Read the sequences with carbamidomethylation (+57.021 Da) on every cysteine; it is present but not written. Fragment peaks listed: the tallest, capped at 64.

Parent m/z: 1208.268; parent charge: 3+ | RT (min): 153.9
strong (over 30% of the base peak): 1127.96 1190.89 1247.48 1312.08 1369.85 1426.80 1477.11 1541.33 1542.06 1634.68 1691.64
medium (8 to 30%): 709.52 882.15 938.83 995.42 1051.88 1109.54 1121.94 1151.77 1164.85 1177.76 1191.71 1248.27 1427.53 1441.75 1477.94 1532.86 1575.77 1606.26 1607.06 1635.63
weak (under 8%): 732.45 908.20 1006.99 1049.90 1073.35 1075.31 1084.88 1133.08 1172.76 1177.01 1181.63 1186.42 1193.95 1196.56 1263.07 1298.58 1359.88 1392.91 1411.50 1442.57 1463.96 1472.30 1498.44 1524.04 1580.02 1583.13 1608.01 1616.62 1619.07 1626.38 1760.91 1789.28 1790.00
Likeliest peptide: IELGEETNDELYDLLLLADPSKDIVDEYLER [0.90]
Formula: C160H252N36O59 | Cleavages seen: 16 of 30 | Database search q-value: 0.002 | Source protein: Uncharacterized N-acetyltransferase YvbK (yvbK, O32248) | Protein positions: 8-38 | Taxon: Bacillus subtilis | Residues whose order the peaks leave open: I1-E2, L3-G4, T7-D9, L17-D19, P20-S21, D23-D26, E27-R31
Peak identities:
709.52 → y5
1151.77 → y9
732.45 → y12^2
882.15 → y15^2
938.83 → y16^2
995.42 → y17^2
1051.88 → y18^2
1109.54 → y19^2
1190.89 → y20^2
1247.48 → y21^2
1312.08 → y22^2
1477.11 → y25^2
1541.33 → y26^2
1606.26 → y27^2
1127.96 → y29^3
1172.76 → b21^2
1181.63 → y20-18^2
1634.68 → b14 or y28^2

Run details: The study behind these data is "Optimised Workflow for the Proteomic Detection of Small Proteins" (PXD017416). The sample analysed here came from Bacillus subtilis subsp. subtilis str. 168. Sample conditions: strain: 168 trp+; material: cells; extract: trypsin digest; method: LTQ Orbitrap Elite, CID. Proteolysis was carried out with trypsin. Fragmentation used: CID. MS2 resolution: low (0.5 m/z tolerance).